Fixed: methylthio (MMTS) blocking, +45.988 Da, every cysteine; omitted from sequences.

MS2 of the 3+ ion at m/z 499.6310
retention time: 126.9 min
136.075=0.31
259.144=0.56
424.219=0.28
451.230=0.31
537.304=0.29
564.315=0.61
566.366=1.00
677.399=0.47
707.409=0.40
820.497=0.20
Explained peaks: b5 at 564.315, b6 at 677.399, y6 at 707.409, imm(Y) at 136.075, b4 at 451.230, y4 at 537.304, y3 at 424.219, y7 at 820.497
Top candidate: PPQQLILGIIYNK
How sure: almost certain, 99%
PTMs: none | Elemental formula: C71H117N17O18 | Monoisotopic mass: 1495.8762 Da | Intensity explained: 65% | Backbone bonds with an ion: 6 of 12 | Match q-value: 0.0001 | Cleavage: one end was not made by the enzyme | Residues the ladder does not order: P1-Q4, G8-I9, Y11-K13

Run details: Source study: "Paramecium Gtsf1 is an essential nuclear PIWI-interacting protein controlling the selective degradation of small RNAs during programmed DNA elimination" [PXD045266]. Sample species: Paramecium triaurelia. Conditions of this sample: strain: 51; material: whole cells; time: about 1.5 h before onset of autogamy; extract: anti-FLAG immunoprecipitation. Enzymatic digestion was performed using trypsin. Mass spectrometer used: LTQ Orbitrap Elite.